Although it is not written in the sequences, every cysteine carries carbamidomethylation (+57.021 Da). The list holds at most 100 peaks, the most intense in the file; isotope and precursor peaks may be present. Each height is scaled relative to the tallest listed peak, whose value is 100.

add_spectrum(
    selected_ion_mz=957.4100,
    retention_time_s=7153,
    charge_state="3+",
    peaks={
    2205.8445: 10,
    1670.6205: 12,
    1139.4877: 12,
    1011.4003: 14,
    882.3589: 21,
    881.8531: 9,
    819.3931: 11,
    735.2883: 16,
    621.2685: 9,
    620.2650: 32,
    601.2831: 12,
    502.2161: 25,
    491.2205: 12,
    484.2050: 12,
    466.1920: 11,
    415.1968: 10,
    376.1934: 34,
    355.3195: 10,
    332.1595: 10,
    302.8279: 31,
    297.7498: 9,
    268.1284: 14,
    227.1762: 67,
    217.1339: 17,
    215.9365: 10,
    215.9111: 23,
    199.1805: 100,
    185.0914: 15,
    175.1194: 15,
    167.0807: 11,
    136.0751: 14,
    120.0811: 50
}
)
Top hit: IIFPSTSEVYGM(ox)CDDKEFDEDNSR
Confidence in the match: 90%
Other contenders: none
Formula: C121H180N30O47S2; Monoisotopic mass: 2869.2059 Da; Precursor error: +0.8 ppm; Cleavages seen: 9 of 23; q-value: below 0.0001; From protein: Bifunctional polymyxin resistance protein ArnA (arnA, B4ETL7); Residues: 427-450; Organism: Proteus mirabilis; Neutral mass: 2869.208 Da; Order not fixed by the main ion series: F3-D15, N22-S23
Assigned peaks: 175.1194 is y1, 376.1934 is y3, 491.2205 is y4, 620.2650 is y5, 735.2883 is y6, 882.3589 is y7, 1011.4003 is y8, 1139.4877 is y9, 227.1762 is b2, 199.1805 is a2, 167.0807 is int. PS-H2O, 185.0914 is int. PS, 332.1595 is int. FPS, 502.2161 is int. PSTSE, 601.2831 is int. PSTSEV, 120.0811 is immonium F, 136.0751 is immonium Y, 621.2685 is y5 M+1

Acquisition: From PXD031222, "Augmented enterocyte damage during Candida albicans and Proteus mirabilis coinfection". The study's record names Candida albicans and Proteus mirabilis HI4320. The peptides result from digestion with trypsin. The measurements were made on Q Exactive HF.